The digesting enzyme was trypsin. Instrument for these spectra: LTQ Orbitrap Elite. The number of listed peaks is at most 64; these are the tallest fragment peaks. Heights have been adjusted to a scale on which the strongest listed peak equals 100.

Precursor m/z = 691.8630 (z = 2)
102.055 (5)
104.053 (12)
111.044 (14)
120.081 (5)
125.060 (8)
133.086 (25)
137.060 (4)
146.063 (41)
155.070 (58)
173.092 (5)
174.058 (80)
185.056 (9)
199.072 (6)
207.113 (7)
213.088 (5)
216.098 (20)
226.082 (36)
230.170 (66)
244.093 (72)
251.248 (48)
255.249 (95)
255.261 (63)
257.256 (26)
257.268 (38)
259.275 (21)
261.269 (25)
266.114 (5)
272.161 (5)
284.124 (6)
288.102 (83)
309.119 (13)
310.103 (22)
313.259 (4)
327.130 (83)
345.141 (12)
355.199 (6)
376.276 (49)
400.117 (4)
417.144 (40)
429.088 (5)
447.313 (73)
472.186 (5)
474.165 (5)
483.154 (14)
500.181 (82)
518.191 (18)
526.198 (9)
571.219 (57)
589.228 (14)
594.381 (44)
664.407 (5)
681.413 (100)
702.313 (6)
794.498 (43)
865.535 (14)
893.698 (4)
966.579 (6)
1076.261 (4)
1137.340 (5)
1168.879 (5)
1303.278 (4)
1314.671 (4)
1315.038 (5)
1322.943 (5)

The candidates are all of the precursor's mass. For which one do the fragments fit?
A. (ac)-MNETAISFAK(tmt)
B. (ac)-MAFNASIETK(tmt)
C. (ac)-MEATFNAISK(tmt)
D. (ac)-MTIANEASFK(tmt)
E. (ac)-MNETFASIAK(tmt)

A = (ac)-MNETAISFAK(tmt). Matched b and y ions stand at 13 for A, 2 for B, 2 for C, 4 for D and 8 for E.

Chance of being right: 99%
Peaks accounted for:
102.055 Imm-E
104.053 Imm-M
120.081 Imm-F
146.063 a1
173.092 int. TA
174.058 b1
216.098 int. NE-CO
226.082 int. NE-H2O
230.170 intact tag
244.093 int. NE
272.161 int. AIS
288.102 b2
327.130 int. NET-H2O
345.141 int. NET
376.276 y1
400.117 b3-NH3
417.144 b3
447.313 y2
500.181 b4-H2O
518.191 b4
571.219 b5-H2O
589.228 b5
594.381 y3
681.413 y4
702.313 b6
794.498 y5
865.535 y6
966.579 y7